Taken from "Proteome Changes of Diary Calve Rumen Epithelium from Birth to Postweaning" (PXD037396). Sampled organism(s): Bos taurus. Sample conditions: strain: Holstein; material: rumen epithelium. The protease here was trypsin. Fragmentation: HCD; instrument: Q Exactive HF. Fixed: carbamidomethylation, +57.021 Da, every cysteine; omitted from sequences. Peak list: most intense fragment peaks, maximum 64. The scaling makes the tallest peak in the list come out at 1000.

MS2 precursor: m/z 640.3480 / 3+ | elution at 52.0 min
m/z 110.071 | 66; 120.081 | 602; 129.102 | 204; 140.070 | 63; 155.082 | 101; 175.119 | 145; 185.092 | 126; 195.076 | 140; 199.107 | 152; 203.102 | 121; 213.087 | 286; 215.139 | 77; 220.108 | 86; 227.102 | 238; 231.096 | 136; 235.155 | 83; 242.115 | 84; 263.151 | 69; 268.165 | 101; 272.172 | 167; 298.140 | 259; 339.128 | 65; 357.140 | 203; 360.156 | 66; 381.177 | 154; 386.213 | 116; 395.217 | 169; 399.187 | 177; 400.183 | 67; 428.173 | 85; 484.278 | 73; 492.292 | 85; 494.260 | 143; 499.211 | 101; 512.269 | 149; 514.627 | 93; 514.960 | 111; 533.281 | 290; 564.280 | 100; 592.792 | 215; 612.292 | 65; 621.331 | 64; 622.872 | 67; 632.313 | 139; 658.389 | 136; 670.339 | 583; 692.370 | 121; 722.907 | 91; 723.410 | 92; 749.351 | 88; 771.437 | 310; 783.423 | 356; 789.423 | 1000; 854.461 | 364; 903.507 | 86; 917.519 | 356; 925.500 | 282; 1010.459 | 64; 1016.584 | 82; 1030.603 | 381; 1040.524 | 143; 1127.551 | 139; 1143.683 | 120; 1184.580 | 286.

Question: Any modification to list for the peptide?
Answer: No, nothing to report.

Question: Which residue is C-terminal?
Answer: It is arginine (R).

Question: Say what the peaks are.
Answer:
y1: 175.119
y4: 492.292
y5: 621.331
y6: 692.370
y7: 789.423
y7(2+): 395.217
y8: 917.519
y9: 1030.603
y10: 1143.683
y11(2+): 622.872
y12(2+): 658.389
y13(2+): 722.907
y14(2+): 771.437
y14(3+): 514.627
b2: 231.096
y7-H2O(2+): 386.213
b2-H2O: 213.087
b3-H2O: 360.156
a2: 203.102
int PEA: 298.140
int PEAT: 399.187
int PEATI: 512.269
immonium F: 120.081
y14(3+) 13C: 514.960
y13(2+) 13C: 723.410

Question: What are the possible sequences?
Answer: ETFPEATIIKPAEIFGR
Estimated probability: 99%
Alternatives: none